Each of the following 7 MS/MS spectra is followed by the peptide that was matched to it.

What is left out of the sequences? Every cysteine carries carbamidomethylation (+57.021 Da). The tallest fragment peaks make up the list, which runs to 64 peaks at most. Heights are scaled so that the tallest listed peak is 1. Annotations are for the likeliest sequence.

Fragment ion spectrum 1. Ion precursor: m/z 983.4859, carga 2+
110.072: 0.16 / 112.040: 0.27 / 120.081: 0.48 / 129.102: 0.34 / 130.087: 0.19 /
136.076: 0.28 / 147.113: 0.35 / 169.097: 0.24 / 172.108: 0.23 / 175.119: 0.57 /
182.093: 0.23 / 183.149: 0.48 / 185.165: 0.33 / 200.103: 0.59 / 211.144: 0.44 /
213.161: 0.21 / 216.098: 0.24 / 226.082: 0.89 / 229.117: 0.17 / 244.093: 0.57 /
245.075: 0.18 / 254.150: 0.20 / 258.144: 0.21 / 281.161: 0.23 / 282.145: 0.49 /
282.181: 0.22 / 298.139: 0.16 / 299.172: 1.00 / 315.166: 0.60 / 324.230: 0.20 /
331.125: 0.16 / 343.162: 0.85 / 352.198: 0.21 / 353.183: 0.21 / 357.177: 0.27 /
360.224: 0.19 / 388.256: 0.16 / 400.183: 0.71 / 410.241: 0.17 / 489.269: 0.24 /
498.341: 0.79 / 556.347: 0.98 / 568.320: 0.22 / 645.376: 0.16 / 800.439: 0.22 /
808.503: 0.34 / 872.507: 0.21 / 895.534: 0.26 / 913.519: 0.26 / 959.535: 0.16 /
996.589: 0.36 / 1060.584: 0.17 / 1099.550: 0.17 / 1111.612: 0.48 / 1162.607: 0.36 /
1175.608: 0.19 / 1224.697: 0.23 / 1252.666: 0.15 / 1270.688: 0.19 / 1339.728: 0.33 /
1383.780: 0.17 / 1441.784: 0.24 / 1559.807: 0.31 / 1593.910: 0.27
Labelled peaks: 175.119 is y1, 498.341 is y4, 645.376 is y5, 872.507 is y8, 959.535 is y9, 1060.584 is y10, 1175.608 is y11, 244.093 is b2, 343.162 is b3, 400.183 is b4, 808.503 is y8-CH4SO, 895.534 is y9-CH4SO, 996.589 is y10-CH4SO, 1111.612 is y11-CH4SO, 1224.697 is y12-CH4SO, 1270.688 is y12-H2O, 1339.728 is y13-CH4SO, 1559.807 is y15-CH4SO, 226.082 is b2-H2O, 216.098 is a2, 315.166 is a3, 324.230 is int PLI, 136.076 is Y immonium
Shortlist:
1) [+42.0106]-SNVGYDLDTSGGLM[+15.9949]PLIR (0.99)
Chemical formula: C84H136N22O30S
Share of listed intensity explained: 43%
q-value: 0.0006

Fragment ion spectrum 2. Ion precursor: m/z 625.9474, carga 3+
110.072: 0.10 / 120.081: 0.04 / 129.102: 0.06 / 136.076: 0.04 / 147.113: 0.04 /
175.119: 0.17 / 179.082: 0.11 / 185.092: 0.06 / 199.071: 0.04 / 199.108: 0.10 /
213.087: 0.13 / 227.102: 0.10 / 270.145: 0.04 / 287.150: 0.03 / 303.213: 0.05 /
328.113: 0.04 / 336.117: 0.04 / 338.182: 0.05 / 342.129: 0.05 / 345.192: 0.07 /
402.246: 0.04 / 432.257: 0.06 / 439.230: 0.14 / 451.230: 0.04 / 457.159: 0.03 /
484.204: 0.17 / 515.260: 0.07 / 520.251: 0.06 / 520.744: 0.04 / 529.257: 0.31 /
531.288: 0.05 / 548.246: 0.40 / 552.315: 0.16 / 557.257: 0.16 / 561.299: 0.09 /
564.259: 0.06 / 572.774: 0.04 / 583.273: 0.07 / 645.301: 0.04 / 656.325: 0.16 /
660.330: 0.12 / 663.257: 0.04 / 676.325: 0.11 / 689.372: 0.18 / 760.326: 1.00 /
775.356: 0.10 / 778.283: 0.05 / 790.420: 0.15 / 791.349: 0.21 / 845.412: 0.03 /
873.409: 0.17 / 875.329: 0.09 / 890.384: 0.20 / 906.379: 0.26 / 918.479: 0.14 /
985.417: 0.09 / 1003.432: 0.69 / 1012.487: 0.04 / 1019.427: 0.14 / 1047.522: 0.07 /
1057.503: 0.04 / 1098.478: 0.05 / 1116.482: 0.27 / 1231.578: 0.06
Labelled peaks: 147.113 is y1, 303.213 is y2, 432.257 is y3, 561.299 is y4, 676.325 is y5, 791.349 is y6, 906.379 is y7, 1003.432 is y8, 548.246 is b4, 645.301 is b5, 760.326 is b6, 873.409 is b7, 129.102 is y1-H2O, 985.417 is y8-H2O, 287.150 is b2-NH3, 520.251 is a4, 845.412 is a7, 185.092 is int DP-CO, 213.087 is int DP, 328.113 is int DPD, 342.129 is int EDP, 457.159 is int EDPD, 120.081 is F immonium
Shortlist:
1) FREDPDLPDDDEERK (0.99)
Chemical formula: C78H118N22O32
Share of listed intensity explained: 48%
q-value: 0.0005

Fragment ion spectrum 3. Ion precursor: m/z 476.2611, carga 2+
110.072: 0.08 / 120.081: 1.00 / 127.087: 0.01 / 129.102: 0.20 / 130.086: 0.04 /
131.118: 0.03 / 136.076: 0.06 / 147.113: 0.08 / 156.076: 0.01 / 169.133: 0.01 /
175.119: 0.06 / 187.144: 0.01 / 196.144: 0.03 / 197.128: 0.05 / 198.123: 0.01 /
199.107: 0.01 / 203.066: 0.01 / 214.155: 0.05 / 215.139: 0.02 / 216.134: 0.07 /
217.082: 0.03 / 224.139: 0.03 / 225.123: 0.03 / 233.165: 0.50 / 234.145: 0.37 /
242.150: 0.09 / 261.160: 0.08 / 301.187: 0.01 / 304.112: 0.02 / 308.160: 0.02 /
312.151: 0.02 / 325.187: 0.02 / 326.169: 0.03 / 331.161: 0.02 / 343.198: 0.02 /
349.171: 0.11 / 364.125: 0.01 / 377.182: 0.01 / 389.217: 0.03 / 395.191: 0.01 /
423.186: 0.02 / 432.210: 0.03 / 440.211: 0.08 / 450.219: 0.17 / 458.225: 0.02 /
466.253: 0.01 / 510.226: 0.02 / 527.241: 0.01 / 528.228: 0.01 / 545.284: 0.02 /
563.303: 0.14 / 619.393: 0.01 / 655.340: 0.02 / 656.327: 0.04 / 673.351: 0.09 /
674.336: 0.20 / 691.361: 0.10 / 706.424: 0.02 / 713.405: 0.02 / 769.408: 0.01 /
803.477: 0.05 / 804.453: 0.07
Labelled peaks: 147.113 is y1, 234.145 is y2, 349.171 is y3, 450.219 is y4, 563.303 is y5, 691.361 is y6, 804.453 is y7, 261.160 is b2, 389.217 is b3, 129.102 is y1-H2O, 130.086 is y1-NH3, 216.134 is y2-H2O, 331.161 is y3-H2O, 432.210 is y4-H2O, 673.351 is y6-H2O, 674.336 is y6-NH3, 233.165 is a2, 187.144 is int LT-CO, 197.128 is int LT-H2O, 203.066 is int DS, 214.155 is int LQ-CO, 215.139 is int LT, 217.082 is int TD, 242.150 is int LQ, 304.112 is int TDS, 325.187 is int QLT-H2O, 343.198 is int QLT, 458.225 is int QLTD, 120.081 is F immonium
Shortlist:
1) FLQLTDSK (0.99)
Chemical formula: C43H70N10O14
Share of listed intensity explained: 82%
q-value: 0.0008

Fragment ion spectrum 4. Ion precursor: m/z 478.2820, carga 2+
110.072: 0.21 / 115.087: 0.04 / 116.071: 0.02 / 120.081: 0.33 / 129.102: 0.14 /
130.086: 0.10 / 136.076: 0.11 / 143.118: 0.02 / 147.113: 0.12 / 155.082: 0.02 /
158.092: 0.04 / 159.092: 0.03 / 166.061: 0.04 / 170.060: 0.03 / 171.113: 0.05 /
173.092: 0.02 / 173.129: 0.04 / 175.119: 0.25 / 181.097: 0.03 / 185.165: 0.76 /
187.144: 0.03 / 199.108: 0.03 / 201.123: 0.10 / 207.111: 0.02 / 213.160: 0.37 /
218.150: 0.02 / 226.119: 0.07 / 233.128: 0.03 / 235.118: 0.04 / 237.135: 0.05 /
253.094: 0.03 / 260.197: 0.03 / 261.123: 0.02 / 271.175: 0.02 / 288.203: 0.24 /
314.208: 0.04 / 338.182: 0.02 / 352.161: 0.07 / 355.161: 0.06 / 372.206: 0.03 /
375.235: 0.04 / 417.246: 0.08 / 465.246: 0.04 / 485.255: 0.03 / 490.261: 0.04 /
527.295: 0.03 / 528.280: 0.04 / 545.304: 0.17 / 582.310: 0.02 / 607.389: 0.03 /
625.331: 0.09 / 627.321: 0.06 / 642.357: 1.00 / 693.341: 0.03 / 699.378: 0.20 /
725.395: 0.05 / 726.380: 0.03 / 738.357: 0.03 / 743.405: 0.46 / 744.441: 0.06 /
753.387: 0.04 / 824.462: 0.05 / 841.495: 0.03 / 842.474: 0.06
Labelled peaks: 175.119 is y1, 288.203 is y2, 417.246 is y3, 545.304 is y4, 642.357 is y5, 743.405 is y6, 372.206 is y6²⁺, 842.474 is y7, 213.160 is b2, 314.208 is b3, 158.092 is y1-NH3, 271.175 is y2-NH3, 527.295 is y4-H2O, 528.280 is y4-NH3, 625.331 is y5-NH3, 725.395 is y6-H2O, 726.380 is y6-NH3, 824.462 is y7-H2O, 185.165 is a2, 171.113 is int TP-CO, 173.129 is int VT-CO, 181.097 is int TP-H2O, 199.108 is int TP, 201.123 is int VT, 226.119 is int PQ, 355.161 is int PQE
Shortlist:
1) LVTPQEIR (0.99)
Chemical formula: C42H74N12O13
Share of listed intensity explained: 65%
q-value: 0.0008

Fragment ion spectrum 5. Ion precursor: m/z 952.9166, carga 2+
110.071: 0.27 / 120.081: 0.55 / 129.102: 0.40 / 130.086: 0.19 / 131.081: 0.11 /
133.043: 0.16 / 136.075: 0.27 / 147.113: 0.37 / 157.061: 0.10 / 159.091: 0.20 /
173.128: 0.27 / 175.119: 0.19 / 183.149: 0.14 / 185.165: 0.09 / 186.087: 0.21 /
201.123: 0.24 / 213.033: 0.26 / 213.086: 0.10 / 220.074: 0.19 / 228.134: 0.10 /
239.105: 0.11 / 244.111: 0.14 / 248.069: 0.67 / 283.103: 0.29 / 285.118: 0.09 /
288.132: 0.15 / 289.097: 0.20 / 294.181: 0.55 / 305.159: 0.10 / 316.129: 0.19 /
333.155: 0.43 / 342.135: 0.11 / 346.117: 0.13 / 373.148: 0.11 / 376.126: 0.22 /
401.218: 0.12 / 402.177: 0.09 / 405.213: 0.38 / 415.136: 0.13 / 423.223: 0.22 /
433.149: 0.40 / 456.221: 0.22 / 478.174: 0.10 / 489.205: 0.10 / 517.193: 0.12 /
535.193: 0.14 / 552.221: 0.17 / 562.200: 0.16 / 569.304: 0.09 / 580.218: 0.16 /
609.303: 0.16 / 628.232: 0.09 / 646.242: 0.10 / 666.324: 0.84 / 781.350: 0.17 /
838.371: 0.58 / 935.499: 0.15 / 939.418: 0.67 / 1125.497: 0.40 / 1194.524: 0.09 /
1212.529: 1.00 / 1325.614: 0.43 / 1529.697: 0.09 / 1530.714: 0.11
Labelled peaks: 147.113 is y1, 294.181 is y2, 423.223 is y3, 609.303 is y4, 666.324 is y5, 781.350 is y6, 838.371 is y7, 939.418 is y8, 1125.497 is y9, 1212.529 is y10, 1325.614 is y11, 1529.697 is y13, 248.069 is b2, 376.126 is b3, 433.149 is b4, 580.218 is b5, 129.102 is y1-H2O, 130.086 is y1-NH3, 405.213 is y3-H2O, 1194.524 is y10-H2O, 415.136 is b4-H2O, 220.074 is a2, 552.221 is a5, 173.128 is int IS-CO, 186.087 is int QG, 201.123 is int IS, 288.132 is int WT, 289.097 is int CQ, 316.129 is int WE, 333.155 is int QGF, 346.117 is int CQG, 373.148 is int GWE, 120.081 is F immonium, 133.043 is C(cam) immonium, 159.091 is W immonium
Shortlist:
1) SCQGFISWTGDGWEFK (0.99)
Chemical formula: C87H117N21O26S
Share of listed intensity explained: 74%
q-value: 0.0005

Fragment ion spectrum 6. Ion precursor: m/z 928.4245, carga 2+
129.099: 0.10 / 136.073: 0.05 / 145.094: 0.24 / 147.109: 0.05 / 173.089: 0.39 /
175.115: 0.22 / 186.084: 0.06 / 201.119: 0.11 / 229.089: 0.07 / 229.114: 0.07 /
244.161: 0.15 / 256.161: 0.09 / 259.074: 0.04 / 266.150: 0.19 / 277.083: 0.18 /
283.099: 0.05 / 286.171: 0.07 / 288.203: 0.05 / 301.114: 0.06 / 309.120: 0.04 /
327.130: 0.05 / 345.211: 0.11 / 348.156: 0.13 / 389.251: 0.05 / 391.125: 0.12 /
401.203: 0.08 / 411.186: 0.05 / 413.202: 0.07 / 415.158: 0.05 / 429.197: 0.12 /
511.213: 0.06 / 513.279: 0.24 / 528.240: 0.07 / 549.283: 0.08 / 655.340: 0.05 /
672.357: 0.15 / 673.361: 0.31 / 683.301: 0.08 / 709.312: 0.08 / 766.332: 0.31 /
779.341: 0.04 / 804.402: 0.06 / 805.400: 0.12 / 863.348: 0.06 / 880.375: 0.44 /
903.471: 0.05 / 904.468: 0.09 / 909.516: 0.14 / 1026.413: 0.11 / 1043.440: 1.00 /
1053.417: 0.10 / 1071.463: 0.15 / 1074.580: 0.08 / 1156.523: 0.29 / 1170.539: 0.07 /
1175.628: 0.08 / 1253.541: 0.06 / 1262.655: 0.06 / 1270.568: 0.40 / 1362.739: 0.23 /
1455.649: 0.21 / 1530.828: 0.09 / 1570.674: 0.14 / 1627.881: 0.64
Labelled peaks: 288.203 is y2, 389.251 is y3, 549.283 is y4, 709.312 is y5, 766.332 is y6, 880.375 is y7, 1043.440 is y8, 1156.523 is y9, 1270.568 is y10, 1455.649 is y12, 1570.674 is y13, 401.203 is b4, 863.348 is y7-NH3, 1026.413 is y8-NH3, 1253.541 is y10-NH3, 683.301 is b7-NH3, 301.114 is int DGQ, 415.158 is int DGQN
Shortlist:
1) TALDGQNIYNGCCTLR (0.99)
Chemical formula: C75H122N24O27S2
Share of listed intensity explained: 38%
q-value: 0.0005

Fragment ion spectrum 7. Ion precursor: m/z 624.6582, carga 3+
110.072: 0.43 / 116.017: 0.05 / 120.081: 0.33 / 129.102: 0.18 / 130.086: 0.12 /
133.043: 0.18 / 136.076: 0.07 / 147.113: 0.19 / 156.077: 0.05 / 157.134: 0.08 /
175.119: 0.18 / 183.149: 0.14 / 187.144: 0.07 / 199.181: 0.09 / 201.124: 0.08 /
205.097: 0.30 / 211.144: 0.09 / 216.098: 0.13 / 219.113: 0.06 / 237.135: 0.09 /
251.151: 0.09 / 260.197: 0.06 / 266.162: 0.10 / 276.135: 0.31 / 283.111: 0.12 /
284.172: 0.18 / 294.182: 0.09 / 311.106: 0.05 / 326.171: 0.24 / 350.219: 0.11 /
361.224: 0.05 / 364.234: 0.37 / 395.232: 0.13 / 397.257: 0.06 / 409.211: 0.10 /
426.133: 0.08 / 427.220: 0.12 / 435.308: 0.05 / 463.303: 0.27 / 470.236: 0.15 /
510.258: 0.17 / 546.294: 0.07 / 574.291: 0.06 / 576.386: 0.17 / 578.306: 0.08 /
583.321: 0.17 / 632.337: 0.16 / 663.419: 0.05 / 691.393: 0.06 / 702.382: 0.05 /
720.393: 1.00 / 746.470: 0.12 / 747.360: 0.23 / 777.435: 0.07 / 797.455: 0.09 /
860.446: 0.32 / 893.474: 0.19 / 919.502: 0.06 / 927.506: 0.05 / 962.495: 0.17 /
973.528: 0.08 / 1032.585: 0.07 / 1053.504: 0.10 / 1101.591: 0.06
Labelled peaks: 147.113 is y1, 294.182 is y2, 395.232 is y3, 510.258 is y4, 720.393 is y6, 364.234 is b3, 463.303 is b4, 576.386 is b5, 663.419 is b6, 893.474 is b8, 1053.504 is b9, 129.102 is y1-H2O, 130.086 is y1-NH3, 702.382 is y6-H2O, 199.181 is a2, 435.308 is a4, 183.149 is int PL-CO, 201.124 is int LS, 211.144 is int PL, 237.135 is int HV, 251.151 is int LH, 326.171 is int PLD, 350.219 is int LHV, 427.220 is int PLDT, 574.291 is int PLDTF, 110.072 is H immonium, 120.081 is F immonium, 133.043 is C(cam) immonium
Shortlist:
1) LLHVLSDDCVPLDTFK (0.99)
Chemical formula: C84H134N20O26S
Share of listed intensity explained: 56%
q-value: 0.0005

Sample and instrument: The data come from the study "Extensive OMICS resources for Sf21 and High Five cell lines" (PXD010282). Organisms in this study: Spodoptera frugiperda and Trichoplusia ni. Enzyme used for proteolysis: trypsin. Fragment m/z values are singly charged equivalents where a charge could be assigned, and as recorded otherwise.